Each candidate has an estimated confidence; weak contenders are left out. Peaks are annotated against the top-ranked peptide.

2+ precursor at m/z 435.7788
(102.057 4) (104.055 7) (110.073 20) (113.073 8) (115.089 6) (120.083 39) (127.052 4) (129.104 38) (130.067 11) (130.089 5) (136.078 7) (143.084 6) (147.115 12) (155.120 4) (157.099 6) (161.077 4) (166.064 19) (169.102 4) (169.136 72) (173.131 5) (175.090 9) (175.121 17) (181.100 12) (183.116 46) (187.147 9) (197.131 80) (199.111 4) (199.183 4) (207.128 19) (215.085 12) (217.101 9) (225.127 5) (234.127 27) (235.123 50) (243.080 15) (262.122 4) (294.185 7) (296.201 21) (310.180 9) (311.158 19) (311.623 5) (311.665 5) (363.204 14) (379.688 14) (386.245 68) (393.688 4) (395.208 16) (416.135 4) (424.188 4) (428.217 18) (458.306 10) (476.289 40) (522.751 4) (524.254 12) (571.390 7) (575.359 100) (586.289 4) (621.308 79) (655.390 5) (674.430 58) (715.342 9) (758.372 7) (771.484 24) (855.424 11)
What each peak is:
mz,ion
169.136,a2
175.121,y1
197.131,b2
296.201,b3
363.204,y3
386.245,y7 2+
476.289,y4
575.359,y5
674.430,y6
771.484,y7
Proposed peptide: VPVVLTSR
Posterior probability: 99%
Modified residues: none
Chemical formula: C39H71N11O11
Calculated mass: 869.5335 Da
Error: +11.0 ppm
Intensity explained: 42%
Bonds covered: 6 of 7
Probable second peptide in the scan: NFGMPHPEGYR (3+, m/z 435.54): b2 262.122, y3 395.208, y4 524.254, y5 621.308, y6 758.372, y7 855.424

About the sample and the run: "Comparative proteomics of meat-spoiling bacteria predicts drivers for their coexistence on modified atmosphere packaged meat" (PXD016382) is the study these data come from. Experimental condition: material: bacterial cells; medium: meat simulation medium; time: exponential growth phase. The digestion used trypsin. The peptide ions were fragmented by HCD; the mass spectrometer was Q Exactive HF-X.